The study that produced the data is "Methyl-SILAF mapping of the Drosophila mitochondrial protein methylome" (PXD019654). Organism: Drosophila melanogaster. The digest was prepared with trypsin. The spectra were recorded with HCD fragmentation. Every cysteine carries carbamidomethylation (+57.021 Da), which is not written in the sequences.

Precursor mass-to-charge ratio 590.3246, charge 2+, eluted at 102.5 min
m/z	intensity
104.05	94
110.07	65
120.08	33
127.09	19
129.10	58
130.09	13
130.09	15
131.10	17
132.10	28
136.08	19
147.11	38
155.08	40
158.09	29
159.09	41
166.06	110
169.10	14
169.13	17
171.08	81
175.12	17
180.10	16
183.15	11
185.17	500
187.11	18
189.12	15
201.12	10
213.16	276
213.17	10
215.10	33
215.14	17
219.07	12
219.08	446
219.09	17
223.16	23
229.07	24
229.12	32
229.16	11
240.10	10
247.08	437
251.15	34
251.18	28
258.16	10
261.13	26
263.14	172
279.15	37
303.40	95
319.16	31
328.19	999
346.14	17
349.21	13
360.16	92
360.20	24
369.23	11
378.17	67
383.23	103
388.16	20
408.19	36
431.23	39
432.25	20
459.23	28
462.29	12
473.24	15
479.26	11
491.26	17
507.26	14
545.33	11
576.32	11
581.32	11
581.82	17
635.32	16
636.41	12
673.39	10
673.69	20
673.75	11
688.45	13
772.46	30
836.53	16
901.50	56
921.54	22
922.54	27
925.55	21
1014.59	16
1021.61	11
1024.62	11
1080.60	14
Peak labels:
147.11	y1
319.16	y3
432.25	y4
545.33	y5
673.39	y6
772.46	y7
901.50	y8
1014.59	y9
166.06	b1
279.15	b2
408.19	b3
507.26	b4
635.32	b5
129.10	y1-H2O
130.09	y1-NH3
251.15	a2
479.26	a4
581.32	parent-H2O²⁺
110.07	imm H
Peptide call: [Formyl]-HIEVQLLGDK
Confidence: likely, 75%